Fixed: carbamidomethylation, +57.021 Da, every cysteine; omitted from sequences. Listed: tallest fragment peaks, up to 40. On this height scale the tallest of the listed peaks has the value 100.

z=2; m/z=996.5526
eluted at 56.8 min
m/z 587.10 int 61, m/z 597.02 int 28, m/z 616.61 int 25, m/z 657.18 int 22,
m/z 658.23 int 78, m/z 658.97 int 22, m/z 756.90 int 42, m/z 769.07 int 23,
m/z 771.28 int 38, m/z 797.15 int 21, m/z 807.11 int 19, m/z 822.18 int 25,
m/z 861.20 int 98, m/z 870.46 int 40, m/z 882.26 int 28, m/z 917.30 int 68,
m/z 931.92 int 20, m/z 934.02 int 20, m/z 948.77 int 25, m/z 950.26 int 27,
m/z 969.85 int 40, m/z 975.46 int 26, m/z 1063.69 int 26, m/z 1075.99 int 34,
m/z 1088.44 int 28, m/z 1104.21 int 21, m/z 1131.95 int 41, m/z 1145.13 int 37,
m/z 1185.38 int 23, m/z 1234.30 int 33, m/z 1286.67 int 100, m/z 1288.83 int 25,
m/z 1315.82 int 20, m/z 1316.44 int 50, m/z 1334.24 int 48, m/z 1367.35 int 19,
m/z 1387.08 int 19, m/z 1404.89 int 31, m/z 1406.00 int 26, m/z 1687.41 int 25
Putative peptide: ASYPSTVLMTAVLANVAGVK
How sure: fairly confident
Modifications: none | Chemical formula: C89H150N22O27S | Error: +7.3 ppm | Cleavages seen: 7 of 19 | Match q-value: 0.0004 | Protein: Histidinol dehydrogenase (hisD, A0A2T5IDB5) | Organism: Trichococcus patagoniensis | Residues the ladder does not order: A1-S2, Y3-V7, L8-M9, T10-A11, N15-K20
Assigned peaks: y6+ at 587.10 | y7+ at 658.23 | y8+ at 771.28 | y9+ at 870.46 | y13+ at 1286.67 | y18++ at 917.30 | b9+ at 950.26 | b11-H2O+ at 1104.21 | b13-H2O+ at 1316.44

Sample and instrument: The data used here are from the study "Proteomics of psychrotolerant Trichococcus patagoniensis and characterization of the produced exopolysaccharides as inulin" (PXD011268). Biological source: Trichococcus patagoniensis. For digestion, trypsin was used. Instrument and fragmentation method: LTQ Orbitrap, CID. MS2 resolution: low (0.5 m/z tolerance).